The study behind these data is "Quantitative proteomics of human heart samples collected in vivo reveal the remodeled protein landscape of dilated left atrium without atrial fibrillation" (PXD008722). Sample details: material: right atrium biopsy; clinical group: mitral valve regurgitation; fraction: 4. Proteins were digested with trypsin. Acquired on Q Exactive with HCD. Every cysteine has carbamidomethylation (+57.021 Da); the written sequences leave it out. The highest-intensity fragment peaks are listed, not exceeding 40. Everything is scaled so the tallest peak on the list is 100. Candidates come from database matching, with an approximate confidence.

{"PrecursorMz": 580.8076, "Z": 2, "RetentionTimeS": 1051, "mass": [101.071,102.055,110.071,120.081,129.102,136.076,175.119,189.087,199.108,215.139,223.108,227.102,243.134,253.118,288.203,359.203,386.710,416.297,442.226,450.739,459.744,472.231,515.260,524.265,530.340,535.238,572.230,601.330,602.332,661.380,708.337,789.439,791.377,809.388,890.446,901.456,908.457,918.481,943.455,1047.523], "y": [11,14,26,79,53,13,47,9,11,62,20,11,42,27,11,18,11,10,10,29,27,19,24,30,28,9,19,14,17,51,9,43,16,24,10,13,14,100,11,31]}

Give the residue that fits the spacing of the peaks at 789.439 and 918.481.
The peaks are 129.042 apart, matching glutamate (E) with residue mass 129.043.

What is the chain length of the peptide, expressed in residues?
It has 9 residues.

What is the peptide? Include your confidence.
LEEQMNKLR (prob. 0.99)

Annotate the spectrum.
918.481: y7; 215.139: a2; 661.380: y5; 175.119: y1; 789.439: y6; 243.134: b2; 1047.523: y8; 524.265: y8++; 450.739: y7-H2O++; 530.340: y4; 459.744: y7++; 515.260: y8-H2O++; 102.055: E immonium; 901.456: y7-NH3; 101.071: Q immonium; 288.203: y2; 386.710: y6-NH3++; 416.297: y3

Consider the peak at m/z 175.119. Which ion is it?
The annotation at m/z 175.119 is y1, which stands for the last residue (R), charge 1+.

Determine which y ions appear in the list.
y1, y2, y3, y4, y5, y6, y7 and y8.

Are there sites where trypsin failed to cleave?
1: after K7.

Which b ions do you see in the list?
b2.